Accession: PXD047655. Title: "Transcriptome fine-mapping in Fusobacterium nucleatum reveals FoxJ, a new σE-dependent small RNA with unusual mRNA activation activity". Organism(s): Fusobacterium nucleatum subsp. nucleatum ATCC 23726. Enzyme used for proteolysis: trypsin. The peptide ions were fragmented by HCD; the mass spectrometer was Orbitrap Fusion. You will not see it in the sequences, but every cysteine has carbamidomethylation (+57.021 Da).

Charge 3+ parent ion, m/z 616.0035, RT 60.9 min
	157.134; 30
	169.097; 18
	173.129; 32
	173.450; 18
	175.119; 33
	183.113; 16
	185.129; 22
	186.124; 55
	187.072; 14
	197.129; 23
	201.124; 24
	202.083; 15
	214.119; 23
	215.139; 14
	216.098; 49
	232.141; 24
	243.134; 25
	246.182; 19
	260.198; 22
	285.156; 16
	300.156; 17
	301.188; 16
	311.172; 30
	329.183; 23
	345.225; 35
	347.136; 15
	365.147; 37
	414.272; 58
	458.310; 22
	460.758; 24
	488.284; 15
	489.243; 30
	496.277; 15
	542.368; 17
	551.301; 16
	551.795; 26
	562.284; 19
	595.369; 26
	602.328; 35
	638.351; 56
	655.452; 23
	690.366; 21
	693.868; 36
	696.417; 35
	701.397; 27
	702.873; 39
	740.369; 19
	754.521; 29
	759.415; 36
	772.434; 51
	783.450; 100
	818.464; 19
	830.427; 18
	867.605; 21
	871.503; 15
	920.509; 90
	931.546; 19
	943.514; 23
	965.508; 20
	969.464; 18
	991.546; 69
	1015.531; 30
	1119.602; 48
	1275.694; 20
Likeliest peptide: LSQLEGVQAHSTHILGR [almost certain]
Molecular formula: C79H132N26O25 | Monoisotopic mass: 1844.9857 Da | Mass error: +1.6 ppm | Matched intensity: 55% | Backbone bonds with an ion: 14 of 16 | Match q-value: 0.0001 | Neutral mass: 1844.989 Da | Order not shown by the fragments: L1-S2, G6-V7
Matched peaks: 175.119: y1, 232.141: y2, 345.225: y3, 458.310: y4, 595.369: y5, 696.417: y6, 783.450: y7, 920.509: y8, 460.758: y8 2+, 991.546: y9, 496.277: y9 2+, 1119.602: y10, 1275.694: y12, 638.351: y12 2+, 702.873: y13 2+, 759.415: y14 2+, 201.124: b2, 329.183: b3, 551.301: y10-H2O 2+, 551.795: y10-NH3 2+, 693.868: y13-H2O 2+, 183.113: b2-H2O, 311.172: b3-H2O, 173.129: a2, 301.188: a3, 187.072: internal EG, 215.139: internal LE-CO, 216.098: internal SQ, 243.134: internal LE, 285.156: internal GVQ, 300.156: internal LEG